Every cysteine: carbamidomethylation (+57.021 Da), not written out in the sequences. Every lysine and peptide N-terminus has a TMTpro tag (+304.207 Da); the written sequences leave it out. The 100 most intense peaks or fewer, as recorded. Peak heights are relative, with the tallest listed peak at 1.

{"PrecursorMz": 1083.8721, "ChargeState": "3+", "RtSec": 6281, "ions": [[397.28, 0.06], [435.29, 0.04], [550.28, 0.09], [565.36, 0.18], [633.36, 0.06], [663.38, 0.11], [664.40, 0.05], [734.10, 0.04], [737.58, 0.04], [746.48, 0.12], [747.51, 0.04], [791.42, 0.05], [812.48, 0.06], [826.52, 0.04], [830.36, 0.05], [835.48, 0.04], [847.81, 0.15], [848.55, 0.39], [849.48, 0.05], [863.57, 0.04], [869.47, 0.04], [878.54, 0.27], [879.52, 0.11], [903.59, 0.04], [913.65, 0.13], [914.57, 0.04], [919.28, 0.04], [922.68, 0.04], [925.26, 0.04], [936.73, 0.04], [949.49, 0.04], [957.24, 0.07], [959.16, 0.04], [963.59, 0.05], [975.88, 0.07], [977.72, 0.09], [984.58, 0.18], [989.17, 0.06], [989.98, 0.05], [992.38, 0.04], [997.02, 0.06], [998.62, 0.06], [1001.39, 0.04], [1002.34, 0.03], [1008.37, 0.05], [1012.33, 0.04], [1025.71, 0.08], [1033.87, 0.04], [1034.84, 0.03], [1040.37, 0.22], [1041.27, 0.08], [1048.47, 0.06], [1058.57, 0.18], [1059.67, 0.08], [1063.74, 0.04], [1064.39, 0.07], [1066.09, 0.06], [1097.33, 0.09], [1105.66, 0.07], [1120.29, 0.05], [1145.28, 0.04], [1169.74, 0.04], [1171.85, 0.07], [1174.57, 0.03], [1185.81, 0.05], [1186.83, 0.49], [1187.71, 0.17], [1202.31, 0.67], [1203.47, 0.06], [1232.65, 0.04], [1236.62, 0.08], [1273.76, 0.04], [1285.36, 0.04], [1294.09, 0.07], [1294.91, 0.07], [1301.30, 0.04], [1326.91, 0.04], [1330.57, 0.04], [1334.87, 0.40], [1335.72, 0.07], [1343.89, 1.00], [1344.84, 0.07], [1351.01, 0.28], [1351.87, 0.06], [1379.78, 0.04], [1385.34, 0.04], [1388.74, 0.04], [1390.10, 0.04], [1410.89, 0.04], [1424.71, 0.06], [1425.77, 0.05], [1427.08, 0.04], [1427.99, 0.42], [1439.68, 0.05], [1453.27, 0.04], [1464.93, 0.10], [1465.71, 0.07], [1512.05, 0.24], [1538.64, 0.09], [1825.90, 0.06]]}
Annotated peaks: 435.29 (y3), 550.28 (y4), 633.36 (b3), 663.38 (y5), 664.40 (y5 iso1), 746.48 (b4), 747.51 (b4 iso1), 791.42 (y6), 826.52 (b5-NH3), 847.81 (b12²⁺), 878.54 (y7 or y15²⁺), 913.65 (b13²⁺), 977.72 (y8), 1105.66 (y9), 1186.83 (b18²⁺), 1236.62 (y10), 1294.09 (b20²⁺), 1351.01 (b21²⁺), 1424.71 (y12), 1425.77 (y12 iso1), 1464.93 (b23²⁺), 1538.64 (b24²⁺ or y13-NH3), 1825.90 (b13)
Hits:
1. SQILPTEEYEEAMSTMQVSQLDLFR [0.99]
Modified residues: only the fixed ones
Formula: C135[13C]7H226N32[15N]2O48S2
Error: +1.2 ppm
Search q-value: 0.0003
Organism: Homo sapiens
Observed mass: 3248.594 Da
Order not shown by the fragments: S1-I3, P5-A12, S14-T15, F24-R25

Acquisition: The sample under study is from Homo sapiens. Protease used: trypsin. Setup: Orbitrap Eclipse, CID. The fragment scans are low resolution (about ±0.5 m/z).